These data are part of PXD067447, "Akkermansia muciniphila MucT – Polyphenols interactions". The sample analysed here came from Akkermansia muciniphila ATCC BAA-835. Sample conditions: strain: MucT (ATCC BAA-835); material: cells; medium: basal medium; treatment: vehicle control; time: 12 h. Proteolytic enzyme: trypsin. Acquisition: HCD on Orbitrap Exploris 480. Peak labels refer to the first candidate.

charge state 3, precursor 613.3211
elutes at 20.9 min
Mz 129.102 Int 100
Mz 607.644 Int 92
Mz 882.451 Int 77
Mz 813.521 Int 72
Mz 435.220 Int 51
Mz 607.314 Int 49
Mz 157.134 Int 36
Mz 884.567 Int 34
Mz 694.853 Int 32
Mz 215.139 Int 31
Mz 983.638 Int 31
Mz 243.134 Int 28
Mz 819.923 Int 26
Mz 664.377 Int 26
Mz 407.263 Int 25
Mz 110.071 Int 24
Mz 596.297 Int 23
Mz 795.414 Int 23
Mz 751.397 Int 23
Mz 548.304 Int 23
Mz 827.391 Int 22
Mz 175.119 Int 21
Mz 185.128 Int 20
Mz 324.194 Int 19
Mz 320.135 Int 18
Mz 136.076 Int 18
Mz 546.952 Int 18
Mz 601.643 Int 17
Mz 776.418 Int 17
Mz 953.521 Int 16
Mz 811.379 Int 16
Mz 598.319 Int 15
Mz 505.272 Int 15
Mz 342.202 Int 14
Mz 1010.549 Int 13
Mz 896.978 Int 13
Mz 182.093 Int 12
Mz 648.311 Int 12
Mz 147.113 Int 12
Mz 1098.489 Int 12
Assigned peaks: 110.071 -> immonium H | 129.102 -> y1-H2O | 136.076 -> immonium Y | 147.113 -> y1 | 182.093 -> b2-H2O | 320.135 -> b3-NH3 | 546.952 -> y13+++ | 607.314 -> precursor-H2O+++ | 607.644 -> precursor-NH3+++ | 648.311 -> b6-NH3 | 664.377 -> y5 | 694.853 -> y11++ | 751.397 -> y12++ | 795.414 -> y6 | 811.379 -> b7-NH3 | 819.923 -> y13++ | 882.451 -> y7 | 1010.549 -> y8
Proposed peptides:
1. QAHISQYKSMFDRVK (prob. 0.99)
Mods: none
Elemental formula: C81H128N24O23S
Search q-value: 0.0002
Species: Akkermansia muciniphila
Neutral mass: 1836.941 Da